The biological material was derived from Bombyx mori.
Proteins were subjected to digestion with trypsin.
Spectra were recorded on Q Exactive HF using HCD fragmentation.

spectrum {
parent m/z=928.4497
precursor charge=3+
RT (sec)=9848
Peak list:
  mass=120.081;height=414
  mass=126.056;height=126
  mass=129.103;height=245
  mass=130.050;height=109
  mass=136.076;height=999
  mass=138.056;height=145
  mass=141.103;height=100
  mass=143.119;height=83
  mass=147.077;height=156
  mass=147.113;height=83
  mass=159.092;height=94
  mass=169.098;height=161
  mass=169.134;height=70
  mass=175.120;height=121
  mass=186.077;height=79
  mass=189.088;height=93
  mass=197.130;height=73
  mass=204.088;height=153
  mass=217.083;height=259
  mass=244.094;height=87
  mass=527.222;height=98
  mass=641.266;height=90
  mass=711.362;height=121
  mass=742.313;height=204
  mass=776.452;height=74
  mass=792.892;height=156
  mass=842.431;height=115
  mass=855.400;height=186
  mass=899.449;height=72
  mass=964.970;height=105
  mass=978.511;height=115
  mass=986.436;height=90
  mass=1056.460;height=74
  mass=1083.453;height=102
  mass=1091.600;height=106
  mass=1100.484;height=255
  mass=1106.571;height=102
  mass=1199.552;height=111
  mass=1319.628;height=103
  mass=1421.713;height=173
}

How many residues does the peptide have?
It contains 25 residues.

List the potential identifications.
{"SEVPPHIFAISDGAYVNMLTNHENQ": "99%"}

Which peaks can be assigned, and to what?
- 120.08: imm. F
- 130.05: y1-NH3
- 136.08: imm. Y
- 147.08: y1
- 169.13: int(VP-CO)
- 189.09: a2
- 197.13: int(VP)
- 217.08: b2
- 244.09: y2-NH3
- 527.22: y4
- 641.27: y5
- 711.36: b14(2+)
- 742.31: y6
- 792.89: b15(2+)
- 842.43: b16(2+)
- 855.40: y7
- 899.45: b17(2+)
- 964.97: b18(2+)
- 978.51: b9
- 986.44: y8
- 1083.45: y9-NH3
- 1091.60: b10
- 1100.48: y9
- 1199.55: y10
- 1421.71: b14

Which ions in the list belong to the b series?
b2, b9, b10, b14, b15, b16, b17 and b18.

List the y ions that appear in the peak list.
y1, y4, y5, y6, y7, y8, y9 and y10.

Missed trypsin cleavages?
Missed cleavages: none.